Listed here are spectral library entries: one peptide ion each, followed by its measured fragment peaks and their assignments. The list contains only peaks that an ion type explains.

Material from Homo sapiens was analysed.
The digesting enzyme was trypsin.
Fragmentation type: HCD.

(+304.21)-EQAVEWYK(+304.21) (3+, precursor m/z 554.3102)
136.0756 100 imm. Y
143.1182 2 int. AV-CO
159.0916 53 imm. W
171.1121 1 int. AV
229.1183 1 int. VE
288.1347 3 int. EW-CO
298.1188 2 int. EW-H2O
305.2151 10 cleaved tag
307.6961 1 y2++
316.1288 1 int. EW
392.2226 3 y3-NH3++
406.2630 4 a1+
434.2582 23 b1+
451.3210 54 y1+
534.3237 2 a2+
562.3150 26 b2+
605.3580 8 a3+
614.3836 35 y2+
633.3531 48 b3+
704.4295 4 a4+
732.4227 17 b4+
800.4634 8 y3+
833.4730 3 a5+
861.4644 25 b5+
911.4940 2 y4-H2O+
929.5024 3 y4+
Match probability: 0.99